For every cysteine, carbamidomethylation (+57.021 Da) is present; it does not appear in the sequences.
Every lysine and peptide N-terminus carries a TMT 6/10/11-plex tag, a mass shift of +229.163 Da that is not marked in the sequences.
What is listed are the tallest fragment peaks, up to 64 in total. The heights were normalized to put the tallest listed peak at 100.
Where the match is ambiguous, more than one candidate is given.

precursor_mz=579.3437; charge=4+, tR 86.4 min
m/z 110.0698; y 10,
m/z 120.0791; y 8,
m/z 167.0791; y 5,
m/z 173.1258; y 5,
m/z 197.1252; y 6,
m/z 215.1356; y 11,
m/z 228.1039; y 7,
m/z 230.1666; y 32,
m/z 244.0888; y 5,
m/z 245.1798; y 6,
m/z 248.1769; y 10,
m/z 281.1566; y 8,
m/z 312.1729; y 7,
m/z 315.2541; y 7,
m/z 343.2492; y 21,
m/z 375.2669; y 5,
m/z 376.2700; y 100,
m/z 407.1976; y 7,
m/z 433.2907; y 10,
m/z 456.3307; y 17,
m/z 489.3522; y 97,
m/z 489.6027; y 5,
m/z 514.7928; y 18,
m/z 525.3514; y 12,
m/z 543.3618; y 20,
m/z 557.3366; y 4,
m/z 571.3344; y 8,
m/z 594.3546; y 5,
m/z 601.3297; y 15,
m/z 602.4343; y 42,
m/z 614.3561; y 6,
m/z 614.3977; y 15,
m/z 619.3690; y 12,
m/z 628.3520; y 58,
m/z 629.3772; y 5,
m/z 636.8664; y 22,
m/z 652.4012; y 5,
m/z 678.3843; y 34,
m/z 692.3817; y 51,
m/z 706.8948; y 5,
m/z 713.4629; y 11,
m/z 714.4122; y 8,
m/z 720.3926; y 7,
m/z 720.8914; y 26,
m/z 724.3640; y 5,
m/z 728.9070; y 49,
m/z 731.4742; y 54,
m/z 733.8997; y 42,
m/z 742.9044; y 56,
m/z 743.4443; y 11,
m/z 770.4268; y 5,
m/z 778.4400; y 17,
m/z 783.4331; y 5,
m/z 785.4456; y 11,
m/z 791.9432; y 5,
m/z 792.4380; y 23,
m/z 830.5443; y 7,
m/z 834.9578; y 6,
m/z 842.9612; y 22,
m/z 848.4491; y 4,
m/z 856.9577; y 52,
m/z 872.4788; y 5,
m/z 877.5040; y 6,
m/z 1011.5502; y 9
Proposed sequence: LLSAEERINQTVEILK (0.99)
Molecular formula: C97[13C]8H182N24[15N]2O31
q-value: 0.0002
Order not fixed by the main ion series: none
Explained peaks:
m/z 110.0698; y 10; label unassigned,
m/z 120.0791; y 8; label unassigned,
m/z 167.0791; y 5; label unassigned,
m/z 173.1258; y 5; label unassigned,
m/z 197.1252; y 6; label unassigned,
m/z 215.1356; y 11; label unassigned,
m/z 228.1039; y 7; label unassigned,
m/z 230.1666; y 32; label tag ion,
m/z 244.0888; y 5; label unassigned,
m/z 245.1798; y 6; label y2 2+,
m/z 248.1769; y 10; label unassigned,
m/z 281.1566; y 8; label unassigned,
m/z 312.1729; y 7; label unassigned,
m/z 315.2541; y 7; label a1,
m/z 343.2492; y 21; label b1,
m/z 375.2669; y 5; label unassigned,
m/z 376.2700; y 100; label y1,
m/z 407.1976; y 7; label unassigned,
m/z 433.2907; y 10; label unassigned,
m/z 456.3307; y 17; label b2,
m/z 489.3522; y 97; label y2,
m/z 489.6027; y 5; label unassigned,
m/z 514.7928; y 18; label b7 2+,
m/z 525.3514; y 12; label b3-H2O,
m/z 543.3618; y 20; label b3,
m/z 557.3366; y 4; label unassigned,
m/z 571.3344; y 8; label b8 2+,
m/z 594.3546; y 5; label unassigned,
m/z 601.3297; y 15; label unassigned,
m/z 602.4343; y 42; label y3,
m/z 614.3561; y 6; label unassigned,
m/z 614.3977; y 15; label b4,
m/z 619.3690; y 12; label unassigned,
m/z 628.3520; y 58; label b9 2+,
m/z 629.3772; y 5; label unassigned,
m/z 636.8664; y 22; label unassigned,
m/z 652.4012; y 5; label unassigned,
m/z 678.3843; y 34; label unassigned,
m/z 692.3817; y 51; label b10 2+,
m/z 706.8948; y 5; label unassigned,
m/z 713.4629; y 11; label y4-H2O,
m/z 714.4122; y 8; label unassigned,
m/z 720.3926; y 7; label unassigned,
m/z 720.8914; y 26; label unassigned,
m/z 724.3640; y 5; label unassigned,
m/z 728.9070; y 49; label unassigned,
m/z 731.4742; y 54; label y4,
m/z 733.8997; y 42; label b11-H2O 2+,
m/z 742.9044; y 56; label b11 2+,
m/z 743.4443; y 11; label b5,
m/z 770.4268; y 5; label unassigned,
m/z 778.4400; y 17; label unassigned,
m/z 783.4331; y 5; label b12-H2O 2+,
m/z 785.4456; y 11; label unassigned,
m/z 791.9432; y 5; label unassigned,
m/z 792.4380; y 23; label b12 2+,
m/z 830.5443; y 7; label y5,
m/z 834.9578; y 6; label unassigned,
m/z 842.9612; y 22; label unassigned,
m/z 848.4491; y 4; label b13-NH3 2+,
m/z 856.9577; y 52; label b13 2+,
m/z 872.4788; y 5; label b6,
m/z 877.5040; y 6; label unassigned,
m/z 1011.5502; y 9; label b7-NH3

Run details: Organism: Mus musculus. Enzymatic digestion was performed using trypsin. Fragmentation: HCD; instrument: Orbitrap Exploris 240.